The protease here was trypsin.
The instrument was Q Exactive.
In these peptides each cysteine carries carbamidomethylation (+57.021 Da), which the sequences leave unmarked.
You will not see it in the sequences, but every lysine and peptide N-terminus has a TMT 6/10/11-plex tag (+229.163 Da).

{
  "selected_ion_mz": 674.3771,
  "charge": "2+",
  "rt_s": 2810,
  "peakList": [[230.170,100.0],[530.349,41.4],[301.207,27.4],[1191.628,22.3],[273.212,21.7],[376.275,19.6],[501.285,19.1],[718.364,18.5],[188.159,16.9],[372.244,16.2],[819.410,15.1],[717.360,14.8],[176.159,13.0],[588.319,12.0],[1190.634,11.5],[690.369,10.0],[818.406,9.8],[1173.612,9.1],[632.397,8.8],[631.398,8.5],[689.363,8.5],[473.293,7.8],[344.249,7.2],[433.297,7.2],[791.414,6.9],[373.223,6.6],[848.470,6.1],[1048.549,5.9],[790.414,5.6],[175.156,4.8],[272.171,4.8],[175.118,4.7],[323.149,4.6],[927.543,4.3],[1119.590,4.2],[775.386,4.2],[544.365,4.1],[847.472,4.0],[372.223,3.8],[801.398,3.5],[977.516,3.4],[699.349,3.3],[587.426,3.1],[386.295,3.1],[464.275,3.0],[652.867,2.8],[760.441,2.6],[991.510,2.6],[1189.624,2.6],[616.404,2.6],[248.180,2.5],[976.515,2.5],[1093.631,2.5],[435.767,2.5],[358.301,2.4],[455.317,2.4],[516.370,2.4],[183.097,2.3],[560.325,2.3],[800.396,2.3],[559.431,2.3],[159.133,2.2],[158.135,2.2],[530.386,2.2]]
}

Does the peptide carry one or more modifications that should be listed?
No.

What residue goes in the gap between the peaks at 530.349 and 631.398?
The spacing comes out at 101.049. That corresponds to threonine (T), residue mass 101.048.

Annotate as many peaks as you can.
230.170 [tag ion]; 273.212 [a1]; 301.207 [b1]; 344.249 [a2]; 372.244 [b2]; 376.275 [y1]; 433.297 [y2]; 473.293 [a3]; 501.285 [b3]; 530.349 [y3]; 560.325 [a4]; 588.319 [b4]; 631.398 [y4]; 689.363 [a5]; 699.349 [b5-H2O]; 717.360 [b5]; 760.441 [y5]; 790.414 [a6]; 800.396 [b6-H2O]; 818.406 [b6]; 847.472 [y6]; 976.515 [y7]

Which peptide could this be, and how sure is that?
AAESETPGK
Probability correct: 99%

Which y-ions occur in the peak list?
y1, y2, y3, y4, y5, y6 and y7.

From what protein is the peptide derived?
Ribosomal L1 domain-containing protein 1 (RSL1D1, O76021), residues 418 to 426.

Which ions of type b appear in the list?
b1, b2, b3, b4, b5 and b6.